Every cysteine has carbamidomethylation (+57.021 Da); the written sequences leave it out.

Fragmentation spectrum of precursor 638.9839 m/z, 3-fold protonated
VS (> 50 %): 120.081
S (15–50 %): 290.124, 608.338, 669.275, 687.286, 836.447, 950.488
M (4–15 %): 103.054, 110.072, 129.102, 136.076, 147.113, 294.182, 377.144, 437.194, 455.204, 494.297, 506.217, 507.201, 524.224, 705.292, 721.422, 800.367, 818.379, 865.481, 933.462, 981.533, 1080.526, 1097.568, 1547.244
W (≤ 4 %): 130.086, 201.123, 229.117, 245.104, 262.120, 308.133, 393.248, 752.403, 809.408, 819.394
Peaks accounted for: [(110.072, "imm H"), (120.081, "imm F"), (129.102, "y1-H2O"), (130.086, "y1-NH3"), (136.076, "imm Y"), (147.113, "y1"), (201.123, "int TV"), (229.117, "int DL"), (262.120, "int FN"), (290.124, "b2-H2O"), (294.182, "y2"), (308.133, "b2"), (377.144, "int FND"), (393.248, "y3"), (437.194, "b3-H2O"), (455.204, "b3"), (494.297, "y4"), (524.224, "b4-H2O"), (608.338, "y5"), (687.286, "b5-H2O"), (705.292, "b5"), (721.422, "y6"), (800.367, "b6-H2O"), (818.379, "b6"), (836.447, "y7"), (933.462, "y8-NH3"), (950.488, "y8"), (1080.526, "y9-NH3"), (1097.568, "y9")]
Assignment: [Acetyl]-QHFSYIFNDLNTVFK
Confidence in the match: 90%
Precursor mass error: -0.7 ppm
Matched intensity: 86%
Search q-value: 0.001
Protein's organism: Drosophila melanogaster

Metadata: Source organism: Drosophila melanogaster. The sample: strain: w1118; material: sperm from seminal vesicles; time: 7 days old; medium: cornmeal medium. Enzymatic digestion was performed using trypsin. The peptides were measured on Q Exactive.